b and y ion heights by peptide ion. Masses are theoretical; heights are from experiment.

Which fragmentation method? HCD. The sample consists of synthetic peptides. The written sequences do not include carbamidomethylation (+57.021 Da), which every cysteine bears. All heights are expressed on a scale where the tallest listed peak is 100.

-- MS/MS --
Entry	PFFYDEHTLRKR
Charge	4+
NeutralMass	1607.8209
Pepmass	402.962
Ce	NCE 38
[175.119, 100.0] y(1)
[230.161, 2.0] y(3)²⁺
[245.128, 43.0] b(2)
[270.840, 12.0] y(6)³⁺
[286.703, 9.0] y(4)²⁺
[303.214, 19.0] y(2)
[337.227, 39.0] y(5)²⁺
[352.197, 2.0] y(8)³⁺
[392.197, 13.0] b(3)
[405.756, 52.0] y(6)²⁺
[459.315, 3.0] y(3)
[470.278, 72.0] y(7)²⁺
[527.791, 37.0] y(8)²⁺
[572.399, 5.0] y(4)
[609.323, 47.0] y(9)²⁺
[670.287, 2.0] b(5)
[673.447, 9.0] y(5)
[682.857, 17.0] y(10)²⁺
[810.506, 2.0] y(6)

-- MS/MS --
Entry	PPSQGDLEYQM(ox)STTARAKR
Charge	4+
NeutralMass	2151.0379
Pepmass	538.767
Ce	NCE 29
[175.119, 18.7] y(1)
[282.145, 4.0] b(3)
[351.722, 2.7] y(6)²⁺
[389.208, 9.3] y(10)³⁺
[402.246, 8.0] y(7)²⁺
[410.203, 6.7] b(4)
[443.563, 28.0] y(11)³⁺
[445.762, 45.3] y(8)²⁺
[467.225, 5.3] b(5)
[519.280, 100.0] y(9)²⁺
[524.272, 2.7] y(13)³⁺
[582.252, 64.0] b(6)
[583.309, 78.7] y(10)²⁺
[664.841, 66.7] y(11)²⁺
[685.669, 5.3] y(18)³⁺
[695.336, 44.0] b(7)
[729.362, 13.3] y(12)²⁺
[824.378, 80.0] b(8)
[987.442, 10.7] b(9)

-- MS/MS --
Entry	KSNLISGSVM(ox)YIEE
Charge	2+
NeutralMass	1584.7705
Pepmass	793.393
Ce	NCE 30
[148.060, 19.7] y(1)
[216.134, 3.3] b(2)
[277.103, 39.4] y(2)
[330.177, 4.9] b(3)
[390.187, 13.1] y(3)
[443.261, 19.7] b(4)
[443.753, 9.8] b(9)²⁺
[517.271, 77.1] b(10)²⁺
[556.345, 60.6] b(5)
[598.803, 29.5] b(11)²⁺
[643.377, 14.8] b(6)
[655.345, 3.3] b(12)²⁺
[700.286, 4.9] y(5)
[700.399, 6.6] b(7)
[719.866, 4.9] b(13)²⁺
[787.431, 18.0] b(8)
[886.499, 49.2] b(9)
[1030.440, 3.3] y(9)
[1033.535, 100.0] b(10)
[1196.598, 78.7] b(11)
[1309.682, 31.2] b(12)

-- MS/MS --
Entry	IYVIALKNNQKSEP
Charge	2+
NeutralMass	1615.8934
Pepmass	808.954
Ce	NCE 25
[116.071, 8.0] y(1)
[277.155, 24.0] b(2)
[376.223, 24.0] b(3)
[460.240, 6.0] y(4)
[489.307, 5.0] b(4)
[560.344, 14.0] b(5)
[588.299, 2.0] y(5)
[621.346, 9.0] y(11)²⁺
[643.385, 4.0] b(11)²⁺
[670.880, 9.0] y(12)²⁺
[673.428, 8.0] b(6)
[686.901, 13.0] b(12)²⁺
[702.342, 4.0] y(6)
[751.422, 100.0] b(13)²⁺
[752.412, 4.0] y(13)²⁺
[816.385, 5.0] y(7)
[915.566, 2.0] b(8)
[944.480, 8.0] y(8)
[1057.564, 8.0] y(9)
[1128.601, 10.0] y(10)
[1157.668, 7.0] b(10)
[1241.685, 4.0] y(11)
[1285.763, 4.0] b(11)
[1340.753, 3.0] y(12)
[1372.795, 3.0] b(12)

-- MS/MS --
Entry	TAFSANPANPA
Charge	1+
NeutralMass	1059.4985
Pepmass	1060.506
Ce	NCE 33
[173.092, 5.0] b(2)
[187.108, 39.0] y(2)
[301.151, 40.0] y(3)
[320.160, 4.0] b(3)
[372.188, 3.0] y(4)
[407.193, 13.0] b(4)
[469.241, 100.0] y(5)
[478.230, 13.0] b(5)
[583.283, 9.0] y(6)
[592.273, 44.0] b(6)
[689.325, 13.0] b(7)
[760.362, 27.0] b(8)
[874.405, 14.0] b(9)
[971.458, 4.0] b(10)

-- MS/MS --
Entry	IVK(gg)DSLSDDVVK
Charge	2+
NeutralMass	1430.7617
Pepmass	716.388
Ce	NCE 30
[147.113, 23.0] y(1)
[213.160, 20.0] b(2)
[246.181, 11.0] y(2)
[345.250, 8.0] y(3)
[455.298, 23.0] b(3)
[460.277, 7.0] y(4)
[544.267, 9.0] b(9)²⁺
[570.325, 9.0] b(4)
[610.312, 100.0] y(10)²⁺
[659.846, 51.0] y(11)²⁺
[662.336, 21.0] y(6)
[775.420, 15.0] y(7)
[862.452, 47.0] y(8)
[977.479, 92.0] y(9)
[1219.616, 56.0] y(10)

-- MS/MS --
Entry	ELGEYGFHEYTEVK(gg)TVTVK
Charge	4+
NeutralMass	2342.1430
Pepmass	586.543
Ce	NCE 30
[147.113, 47.0] y(1)
[243.134, 19.0] b(2)
[246.181, 19.0] y(2)
[300.155, 10.0] b(3)
[347.229, 40.0] y(3)
[395.245, 34.0] y(6)²⁺
[444.779, 42.0] y(7)²⁺
[446.297, 25.0] y(4)
[509.301, 6.0] y(8)²⁺
[547.345, 100.0] y(5)
[559.824, 9.0] y(9)²⁺
[565.630, 10.0] y(13)³⁺
[584.637, 18.0] y(14)³⁺
[638.991, 67.0] y(15)³⁺
[682.006, 18.0] y(16)³⁺
[701.013, 48.0] y(17)³⁺
[774.407, 25.0] y(12)²⁺
[789.483, 79.0] y(6)
[847.941, 9.0] y(13)²⁺
[876.452, 39.0] y(14)²⁺
[888.551, 26.0] y(7)
[957.983, 35.0] y(15)²⁺
[1017.594, 10.0] y(8)

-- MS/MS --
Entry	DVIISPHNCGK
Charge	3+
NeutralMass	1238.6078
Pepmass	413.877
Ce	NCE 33
[147.113, 9.0] y(1)
[204.134, 8.0] y(2)
[215.103, 43.0] b(2)
[308.137, 96.0] y(5)²⁺
[328.187, 3.0] b(3)
[356.663, 100.0] y(6)²⁺
[364.165, 17.0] y(3)
[400.179, 45.0] y(7)²⁺
[456.721, 11.0] y(8)²⁺
[478.208, 54.0] y(4)
[513.263, 4.0] y(9)²⁺
[615.267, 78.0] y(5)
[712.320, 65.0] y(6)
[799.352, 56.0] y(7)
[912.436, 10.0] y(8)

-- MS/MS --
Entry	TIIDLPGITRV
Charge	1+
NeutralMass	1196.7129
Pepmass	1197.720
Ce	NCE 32
[215.139, 3.0] b(2)
[375.235, 2.0] y(3)
[443.250, 6.0] b(4)
[556.334, 2.0] b(5)
[642.393, 10.0] y(6)
[710.408, 2.0] b(7)
[755.477, 100.0] y(7)
[823.492, 1.0] b(8)
[870.504, 2.0] y(8)
[1080.641, 3.0] b(10)

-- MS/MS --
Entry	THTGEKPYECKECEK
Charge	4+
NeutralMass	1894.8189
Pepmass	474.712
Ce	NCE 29
[147.113, 20.0] y(1)
[239.114, 75.0] b(2)
[340.162, 11.0] b(3)
[414.842, 54.0] y(9)³⁺
[427.181, 23.0] y(6)²⁺
[436.186, 11.0] y(3)
[491.702, 10.0] y(7)²⁺
[519.562, 12.0] y(12)³⁺
[526.226, 22.0] b(5)
[553.245, 100.0] y(13)³⁺
[565.229, 21.0] y(4)
[573.234, 28.0] y(8)²⁺
[583.912, 7.0] b(14)³⁺
[598.931, 16.0] y(14)³⁺
[602.259, 11.0] b(10)²⁺
[621.760, 100.0] y(9)²⁺
[693.324, 12.0] y(5)
[853.354, 13.0] y(6)
[982.397, 11.0] y(7)

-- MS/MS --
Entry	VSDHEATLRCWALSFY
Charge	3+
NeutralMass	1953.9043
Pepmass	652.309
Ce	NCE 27
[182.081, 100.0] y(1)
[329.150, 46.7] y(2)
[416.182, 6.5] y(3)
[439.194, 3.3] b(4)
[505.257, 2.2] b(9)²⁺
[529.266, 2.2] y(4)
[568.236, 5.4] b(5)
[585.272, 4.3] b(10)²⁺
[639.273, 3.3] b(6)
[678.312, 19.6] b(11)²⁺
[713.830, 76.1] b(12)²⁺
[740.321, 1.1] b(7)
[770.372, 62.0] b(13)²⁺
[813.888, 76.1] b(14)²⁺
[853.405, 1.1] b(8)
[887.422, 13.0] b(15)²⁺

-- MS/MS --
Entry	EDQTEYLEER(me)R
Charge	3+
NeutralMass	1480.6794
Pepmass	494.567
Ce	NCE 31
[173.121, 5.0] y(2)²⁺
[175.119, 9.0] y(1)
[237.643, 10.0] y(3)²⁺
[245.077, 2.0] b(2)
[302.164, 8.0] y(4)²⁺
[345.236, 8.0] y(2)
[358.706, 20.0] y(5)²⁺
[440.238, 72.0] y(6)²⁺
[474.278, 4.0] y(3)
[504.759, 63.0] y(7)²⁺
[555.283, 100.0] y(8)²⁺
[619.312, 31.0] y(9)²⁺
[676.826, 21.0] y(10)²⁺

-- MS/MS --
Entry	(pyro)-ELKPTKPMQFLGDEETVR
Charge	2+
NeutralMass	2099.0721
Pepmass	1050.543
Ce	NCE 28
[175.119, 10.0] y(1)
[274.187, 2.0] y(2)
[353.218, 3.0] b(3)
[375.235, 5.0] y(3)
[450.271, 8.0] b(4)
[504.278, 5.0] y(4)
[551.319, 15.0] b(5)
[633.320, 24.0] y(5)
[679.414, 52.0] b(6)
[711.340, 2.0] y(12)²⁺
[748.347, 2.0] y(6)
[775.388, 7.0] y(13)²⁺
[776.466, 2.0] b(7)
[805.369, 10.0] y(7)
[874.438, 66.0] y(15)²⁺
[907.507, 3.0] b(8)
[918.453, 6.0] y(8)
[938.485, 10.0] y(16)²⁺
[1035.566, 4.0] b(9)
[1065.521, 10.0] y(9)
[1182.634, 4.0] b(10)
[1193.580, 4.0] y(10)
[1295.718, 4.0] b(11)
[1324.620, 4.0] y(11)
[1421.673, 100.0] y(12)
[1467.766, 9.0] b(13)
[1549.768, 5.0] y(13)
[1596.809, 2.0] b(14)
[1650.816, 2.0] y(14)
[1747.868, 4.0] y(15)
[1925.968, 2.0] b(17)